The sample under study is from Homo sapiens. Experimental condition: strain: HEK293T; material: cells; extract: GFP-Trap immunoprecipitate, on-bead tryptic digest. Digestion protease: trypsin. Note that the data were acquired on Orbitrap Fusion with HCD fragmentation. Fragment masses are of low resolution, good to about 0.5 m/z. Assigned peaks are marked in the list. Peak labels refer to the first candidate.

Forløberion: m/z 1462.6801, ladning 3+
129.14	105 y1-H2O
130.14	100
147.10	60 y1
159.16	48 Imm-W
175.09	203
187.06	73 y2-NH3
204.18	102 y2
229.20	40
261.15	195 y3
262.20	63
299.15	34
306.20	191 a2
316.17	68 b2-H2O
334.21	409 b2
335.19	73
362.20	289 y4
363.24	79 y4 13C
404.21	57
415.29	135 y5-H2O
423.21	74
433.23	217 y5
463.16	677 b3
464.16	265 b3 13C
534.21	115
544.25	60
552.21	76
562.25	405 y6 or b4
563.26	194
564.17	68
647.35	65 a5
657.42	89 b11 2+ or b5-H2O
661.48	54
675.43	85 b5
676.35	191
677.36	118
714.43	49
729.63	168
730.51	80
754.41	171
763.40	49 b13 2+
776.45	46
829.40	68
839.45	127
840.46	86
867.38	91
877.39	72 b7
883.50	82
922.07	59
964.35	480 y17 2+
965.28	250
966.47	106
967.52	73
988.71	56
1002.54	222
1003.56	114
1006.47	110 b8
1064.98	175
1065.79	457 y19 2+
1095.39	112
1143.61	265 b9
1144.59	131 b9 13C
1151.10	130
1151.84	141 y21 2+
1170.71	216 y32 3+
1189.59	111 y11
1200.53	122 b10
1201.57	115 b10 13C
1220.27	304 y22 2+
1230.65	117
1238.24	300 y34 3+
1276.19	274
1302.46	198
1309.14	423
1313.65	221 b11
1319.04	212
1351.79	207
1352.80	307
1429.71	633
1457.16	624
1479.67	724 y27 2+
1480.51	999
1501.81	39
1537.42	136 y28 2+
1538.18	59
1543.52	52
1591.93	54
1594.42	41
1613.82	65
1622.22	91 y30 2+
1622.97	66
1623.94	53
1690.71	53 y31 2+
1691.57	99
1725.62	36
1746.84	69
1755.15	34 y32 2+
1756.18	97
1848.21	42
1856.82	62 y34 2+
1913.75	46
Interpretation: FWEVISDEHGIDPTGTYHGDSDLQLDRISVYYN(deam)EATGGK 30%; else FWEVISDEHGIDPTGTYHGDSDLQ(deam)LDRISVYYNEATGGK 10%
The fragments leave the site open.
Precursor neutral mass: 4385.018 Da